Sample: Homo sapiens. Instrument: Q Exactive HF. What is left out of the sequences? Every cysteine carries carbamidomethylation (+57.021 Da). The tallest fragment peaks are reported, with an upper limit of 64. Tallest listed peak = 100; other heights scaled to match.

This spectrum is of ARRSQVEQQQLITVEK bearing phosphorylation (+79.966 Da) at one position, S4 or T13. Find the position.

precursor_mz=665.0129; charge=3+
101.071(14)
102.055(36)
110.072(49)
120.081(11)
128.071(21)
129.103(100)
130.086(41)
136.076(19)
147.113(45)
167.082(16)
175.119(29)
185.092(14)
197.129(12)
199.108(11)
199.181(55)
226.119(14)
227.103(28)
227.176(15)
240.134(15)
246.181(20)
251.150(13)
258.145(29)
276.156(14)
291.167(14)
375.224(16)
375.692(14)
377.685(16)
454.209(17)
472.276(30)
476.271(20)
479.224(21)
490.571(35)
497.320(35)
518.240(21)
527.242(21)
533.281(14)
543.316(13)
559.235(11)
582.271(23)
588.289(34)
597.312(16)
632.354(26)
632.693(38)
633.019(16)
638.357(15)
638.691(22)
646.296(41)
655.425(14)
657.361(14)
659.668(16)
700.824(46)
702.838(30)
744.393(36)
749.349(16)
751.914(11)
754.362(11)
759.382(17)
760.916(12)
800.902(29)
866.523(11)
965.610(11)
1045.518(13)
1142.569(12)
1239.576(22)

The modification sits at S4, so the peptide is ARRS(ph)QVEQQQLITVEK. For b(9)++ at 582.271, b(10)++ at 646.296 and b(11)++ at 702.838, S4 gives a match and placement on T13 gives none.

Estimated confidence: 99%
Peak annotations:
101.071,imm Q
102.055,imm E
129.103,y(1)-H2O
130.086,y(1)-NH3
147.113,y(1)
258.145,y(2)-H2O
276.156,y(2)
291.167,b(5)-H3PO4++
375.224,y(3)
454.209,b(7)++
476.271,y(4)
518.240,b(8)++
533.281,b(9)-H3PO4++
582.271,b(9)++
597.312,b(10)-H3PO4++
632.354,p-H3PO4+++
632.693,p-H3PO4+++ M+1
633.019,p-H3PO4+++ M+2
646.296,b(10)++
702.838,b(11)++
759.382,b(12)++
760.916,b(13)-H3PO4++
800.902,b(13)-H2O++